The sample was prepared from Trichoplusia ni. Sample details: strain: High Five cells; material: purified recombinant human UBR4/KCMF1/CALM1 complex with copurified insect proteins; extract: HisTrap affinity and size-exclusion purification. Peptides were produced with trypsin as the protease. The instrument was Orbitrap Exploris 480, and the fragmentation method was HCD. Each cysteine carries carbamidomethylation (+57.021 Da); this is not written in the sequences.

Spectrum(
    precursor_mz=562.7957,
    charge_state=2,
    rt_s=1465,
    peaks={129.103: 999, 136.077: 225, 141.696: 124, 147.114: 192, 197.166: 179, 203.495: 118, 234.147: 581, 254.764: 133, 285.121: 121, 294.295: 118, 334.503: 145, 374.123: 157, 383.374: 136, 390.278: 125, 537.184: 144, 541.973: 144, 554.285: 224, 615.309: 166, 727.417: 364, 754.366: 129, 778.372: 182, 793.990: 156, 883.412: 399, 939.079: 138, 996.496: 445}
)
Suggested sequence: KLEDEYISK, 0.99
Mods: none; Elemental formula: C50H81N11O18; Monoisotopic mass: 1123.5761 Da; Precursor error: +0.7 ppm; Explained intensity: 66%; Bonds covered: 7 of 8; Order not shown by the fragments: D4-E5
Annotated peaks: 129.103 y1-18, 136.077 imm. Y, 147.114 y1, 234.147 y2, 374.123 internal-EDE, 537.184 internal-EDEY, 554.285 prec-17(2+), 615.309 b5, 754.366 y6, 778.372 b6, 883.412 y7, 996.496 y8